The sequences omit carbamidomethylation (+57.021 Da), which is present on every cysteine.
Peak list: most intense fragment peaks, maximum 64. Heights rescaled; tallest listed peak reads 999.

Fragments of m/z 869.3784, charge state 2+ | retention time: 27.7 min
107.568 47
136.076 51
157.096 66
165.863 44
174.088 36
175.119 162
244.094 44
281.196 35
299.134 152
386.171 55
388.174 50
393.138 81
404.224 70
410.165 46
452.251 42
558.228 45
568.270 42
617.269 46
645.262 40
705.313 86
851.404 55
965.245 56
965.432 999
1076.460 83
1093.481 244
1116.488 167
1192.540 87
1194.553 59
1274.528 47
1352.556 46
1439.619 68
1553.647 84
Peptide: SPNSCVQPYGEDASAR (0.99)
Chemical formula: C70H108N22O28S; Mass error: -0.1 ppm; Backbone bonds with an ion: 9 of 15; Source protein: Thermonuclease family protein (PV946_00765, A0AAP4DHC1); Location: 123-138; Neutral mass: 1736.742 Da
Fragment assignments: Imm-Y at 136.076; a2+ at 157.096; y1+ at 175.119; b3+ at 299.134; b4+ at 386.171; y4+ at 404.224; a6+ at 617.269; b6+ at 645.262; y7+ at 705.313; y9+ at 965.432; y10-NH3+ at 1076.460; y10+ at 1093.481; y11+ at 1192.540; y13+ at 1439.619; y14+ at 1553.647

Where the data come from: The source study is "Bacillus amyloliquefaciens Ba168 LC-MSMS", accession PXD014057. Derived from Bacillus amyloliquefaciens. Shotgun proteomic profiling of the secreted proteins of the biocontrol strain Bacillus amyloliquefaciens Ba168 to identify antimicrobial proteins active against apple blue mold (Penicillium expansum). A single culture supernatant protein sample was analysed; no comparative groups. Conditions of this sample: strain: Ba168 (CGMCC 6462); material: culture supernatant proteins; medium: inorganic nitrogen medium (glucose, ammonium sulfate); time: 72 h; extract: ammonium sulfate precipitate, tryptic digest. The protease used was trypsin. Instrument = Q Exactive.